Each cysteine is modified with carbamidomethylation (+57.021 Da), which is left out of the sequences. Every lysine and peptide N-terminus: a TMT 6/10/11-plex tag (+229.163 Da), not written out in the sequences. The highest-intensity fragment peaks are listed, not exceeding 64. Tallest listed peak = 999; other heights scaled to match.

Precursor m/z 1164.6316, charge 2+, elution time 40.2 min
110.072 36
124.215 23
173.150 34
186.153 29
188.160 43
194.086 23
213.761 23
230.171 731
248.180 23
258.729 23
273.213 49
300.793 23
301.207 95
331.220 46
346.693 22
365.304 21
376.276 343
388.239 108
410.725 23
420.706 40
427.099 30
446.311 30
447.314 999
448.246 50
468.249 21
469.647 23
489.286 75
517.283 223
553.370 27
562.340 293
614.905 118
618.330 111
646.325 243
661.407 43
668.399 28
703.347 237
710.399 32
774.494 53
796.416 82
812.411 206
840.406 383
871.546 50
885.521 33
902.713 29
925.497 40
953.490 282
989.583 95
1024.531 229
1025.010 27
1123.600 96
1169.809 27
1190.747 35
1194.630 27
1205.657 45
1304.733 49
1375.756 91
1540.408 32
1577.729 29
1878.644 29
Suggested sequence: ASEEGHLAVSESQLVDAK
Chance of being right: 0.99
Monoisotopic mass: 2327.2374 Da; Precursor error: +4.8 ppm; Cleavages seen: 15 of 17; Protein: Solute carrier family 41 member 3 (Slc41a3, Q921R8); Protein positions: 34-51; Protein's organism: Mus musculus; Observed mass: 2327.249 Da
Annotation: 110.07 imm H, 230.17 cleaved tag, 273.21 a1, 301.21 b1, 376.28 y1, 388.24 b2, 447.31 y2, 489.29 a3, 517.28 b3, 562.34 y3, 618.33 a4, 646.33 b4, 661.41 y4, 703.35 b5, 774.49 y5, 812.41 a6, 840.41 b6, 885.52 y6-NH3, 925.50 a7, 953.49 b7, 989.58 y7, 1024.53 b8, 1123.60 b9, 1205.66 y9, 1304.73 y10, 1375.76 y11

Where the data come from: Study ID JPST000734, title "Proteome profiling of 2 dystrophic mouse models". Biological source: Mus musculus. Sample conditions: strain: C57BL/6 background; material: tibialis anterior muscle; health: mixed: healthy and Duchenne muscular dystrophy models; time: 16 weeks of age; multiplexed genotypes: wild type, mdx, mdx52 (3 mice each); fraction: IEF fraction 41. Peptides were produced with trypsin as the protease. Instrument: Q Exactive; fragmentation: HCD.